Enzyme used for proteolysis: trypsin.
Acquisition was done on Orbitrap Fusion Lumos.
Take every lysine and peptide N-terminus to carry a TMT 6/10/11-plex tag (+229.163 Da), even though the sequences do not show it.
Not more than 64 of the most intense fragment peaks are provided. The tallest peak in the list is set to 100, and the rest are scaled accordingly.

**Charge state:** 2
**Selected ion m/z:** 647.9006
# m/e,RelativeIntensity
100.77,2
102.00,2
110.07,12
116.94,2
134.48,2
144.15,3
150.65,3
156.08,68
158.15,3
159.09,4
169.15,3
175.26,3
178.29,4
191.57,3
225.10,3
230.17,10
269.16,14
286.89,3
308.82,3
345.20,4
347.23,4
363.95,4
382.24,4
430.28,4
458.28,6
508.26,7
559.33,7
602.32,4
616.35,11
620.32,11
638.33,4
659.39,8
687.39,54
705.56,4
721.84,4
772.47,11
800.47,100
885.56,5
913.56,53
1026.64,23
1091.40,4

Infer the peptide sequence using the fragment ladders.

The precursor sits at m/z 647.9006 with charge 2+, so the neutral mass is 1293.787 Da.

From the C-terminus, the y series, with water plus one proton (19.018) as its origin:
y1 156.08: +137.06 = H
y2 269.16: +113.08 = L/I
y3 382.24: +113.08 = L/I
From the final y ion to the whole peptide (MH+): 912.55 = a stretch that the mass alone does not identify

b series, N-terminal end first, starting from the mass of a proton (1.007):
b1 345.20: +344.19 = D with the terminal +229.16
b2 458.28: +113.08 = L/I
b3 559.33: +101.05 = T
b4 616.35: +57.02 = G
b5 687.39: +71.04 = A
b6 800.47: +113.08 = L/I
b7 913.56: +113.09 = L/I
b8 1026.64: +113.08 = L/I
From the final b ion to the full peptide (MH+, water subtracted): 250.14 = a gap that fits H + L/I (order open)

Peptide match DLTGALILIH; calc. mass 1293.786 Da. The mass differences alone cannot distinguish L from I.

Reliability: 99%
Labelled peaks: y1 (156.08); y2 (269.16); y3 (382.24); b1 (345.20); b2 (458.28); b3 (559.33); b4 (616.35); b5 (687.39); b6 (800.47); b7 (913.56); b8 (1026.64); a2 (430.28); a5 (659.39); a6 (772.47); a7 (885.56); immonium H (110.07); cleaved tag (230.17)